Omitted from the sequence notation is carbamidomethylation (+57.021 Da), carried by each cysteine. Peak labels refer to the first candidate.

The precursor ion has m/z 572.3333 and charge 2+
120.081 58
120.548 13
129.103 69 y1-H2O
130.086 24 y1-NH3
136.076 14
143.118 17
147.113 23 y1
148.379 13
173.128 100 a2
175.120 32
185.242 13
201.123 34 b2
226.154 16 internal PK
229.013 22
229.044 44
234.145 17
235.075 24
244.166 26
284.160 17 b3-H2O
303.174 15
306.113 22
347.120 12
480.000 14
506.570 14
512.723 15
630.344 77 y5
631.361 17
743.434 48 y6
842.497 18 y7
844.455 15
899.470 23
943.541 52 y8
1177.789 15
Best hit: SLTVLPKEEK
ID confidence: firm
PTMs: none | Molecular formula: C51H90N12O17 | Calculated monoisotopic mass: 1142.6547 Da | Mass error: -2.3 ppm | Bond coverage: 5 of 9 | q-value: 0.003 | Observed mass: 1142.652 Da | Stretches of unproven order: S1-L2, P6-E9

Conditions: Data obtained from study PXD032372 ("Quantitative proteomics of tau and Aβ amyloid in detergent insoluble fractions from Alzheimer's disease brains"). Origin (species): Homo sapiens. Recorded for this sample: material: frontal cortex; clinical group: Alzheimer's disease. Protease: trypsin. Run on Orbitrap Eclipse, fragmented with HCD.